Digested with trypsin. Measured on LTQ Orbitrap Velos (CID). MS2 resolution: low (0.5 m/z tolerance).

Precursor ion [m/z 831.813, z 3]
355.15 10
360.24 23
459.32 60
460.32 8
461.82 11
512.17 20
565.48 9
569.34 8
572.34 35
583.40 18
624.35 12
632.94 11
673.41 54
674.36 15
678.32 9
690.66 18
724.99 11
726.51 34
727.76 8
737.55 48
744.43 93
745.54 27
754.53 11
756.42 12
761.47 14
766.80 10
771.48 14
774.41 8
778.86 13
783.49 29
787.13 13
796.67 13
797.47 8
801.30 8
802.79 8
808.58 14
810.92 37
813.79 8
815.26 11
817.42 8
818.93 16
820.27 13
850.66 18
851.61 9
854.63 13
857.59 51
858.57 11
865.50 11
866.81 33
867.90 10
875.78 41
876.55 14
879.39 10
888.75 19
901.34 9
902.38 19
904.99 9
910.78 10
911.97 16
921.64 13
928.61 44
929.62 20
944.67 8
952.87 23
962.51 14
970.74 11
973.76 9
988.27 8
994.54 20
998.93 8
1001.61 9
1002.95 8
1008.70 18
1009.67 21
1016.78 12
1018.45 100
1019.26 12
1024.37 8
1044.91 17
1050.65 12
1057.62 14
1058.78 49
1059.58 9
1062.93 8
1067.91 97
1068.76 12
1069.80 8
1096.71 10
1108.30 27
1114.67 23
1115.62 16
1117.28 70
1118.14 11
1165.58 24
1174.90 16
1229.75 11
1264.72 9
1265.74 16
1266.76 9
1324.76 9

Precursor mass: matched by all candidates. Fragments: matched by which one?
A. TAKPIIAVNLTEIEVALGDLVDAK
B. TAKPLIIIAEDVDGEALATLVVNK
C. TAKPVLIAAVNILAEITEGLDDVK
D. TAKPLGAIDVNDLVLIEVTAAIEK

The answer is B. Matching the b and y ions to the spectrum gives 7 for A, 30 for B, 9 for C and 6 for D.

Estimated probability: 99%
Ion assignments: 1018.45 b20++; 1067.91 b21++; 744.43 y7; 1117.28 b22++; 459.32 y4; 673.41 y6; 857.59 y8; 1058.78 b21-H2O++; 737.55 b7; 928.61 y9; 875.78 b17++; 572.34 y5; 726.51 y7-H2O; 783.49 b15++; 745.54 y7 13C; 1114.67 y11; 360.24 y3; 929.62 y9 13C; 690.66 b13++; 583.40 b11++; 850.66 b8; 1115.62 y11 13C; 818.93 b16++; 674.36 y6 13C; 1057.62 y10; 921.64 b9; 787.13 y15++; 1050.65 b10; 858.57 y8 13C; 1229.75 y12; 632.94 b12++; 1264.72 b12; 851.61 b8 13C; 460.32 y4 13C